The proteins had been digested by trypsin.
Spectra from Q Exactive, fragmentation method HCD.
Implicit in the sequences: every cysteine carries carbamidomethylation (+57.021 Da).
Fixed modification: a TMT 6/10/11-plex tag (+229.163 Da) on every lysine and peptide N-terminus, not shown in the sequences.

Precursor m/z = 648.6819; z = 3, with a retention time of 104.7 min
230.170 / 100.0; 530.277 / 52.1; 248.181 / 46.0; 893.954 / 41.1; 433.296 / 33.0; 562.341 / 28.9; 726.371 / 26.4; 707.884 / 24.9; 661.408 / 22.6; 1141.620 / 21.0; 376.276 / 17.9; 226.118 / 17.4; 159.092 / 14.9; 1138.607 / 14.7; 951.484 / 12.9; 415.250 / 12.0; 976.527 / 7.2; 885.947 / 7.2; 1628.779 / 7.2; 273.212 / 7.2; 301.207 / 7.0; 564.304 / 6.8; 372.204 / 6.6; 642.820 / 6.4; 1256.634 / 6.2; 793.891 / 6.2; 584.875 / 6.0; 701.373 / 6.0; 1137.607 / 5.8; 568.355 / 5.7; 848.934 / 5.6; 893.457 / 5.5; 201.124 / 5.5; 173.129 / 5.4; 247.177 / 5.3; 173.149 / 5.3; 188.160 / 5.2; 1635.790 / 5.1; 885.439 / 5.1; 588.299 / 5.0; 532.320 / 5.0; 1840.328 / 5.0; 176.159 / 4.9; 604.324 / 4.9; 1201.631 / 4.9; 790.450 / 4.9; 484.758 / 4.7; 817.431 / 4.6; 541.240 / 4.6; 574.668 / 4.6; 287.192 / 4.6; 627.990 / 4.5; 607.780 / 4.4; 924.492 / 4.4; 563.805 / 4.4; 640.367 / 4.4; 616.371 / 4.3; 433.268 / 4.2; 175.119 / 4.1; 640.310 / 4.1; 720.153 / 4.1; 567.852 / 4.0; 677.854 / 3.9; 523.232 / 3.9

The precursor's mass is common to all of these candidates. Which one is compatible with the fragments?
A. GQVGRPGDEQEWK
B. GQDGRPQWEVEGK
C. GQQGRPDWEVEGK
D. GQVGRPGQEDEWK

Choice B (GQDGRPQWEVEGK). b and y ions matched: 3 for A, 13 for B, 10 for C and 4 for D.

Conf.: 0.99
Explained peaks:
376.276	y1
433.296	y2
562.341	y3
661.408	y4
790.450	y5
976.527	y6
1201.631	y8
707.884	y10^2+
287.192	b1
415.250	b2
530.277	b3
372.204	b5^2+
484.758	b7^2+
726.371	b5-NH3
951.484	b7-NH3
541.240	internal PQWE
640.310	internal PQWEV
159.092	W immonium
230.170	whole tag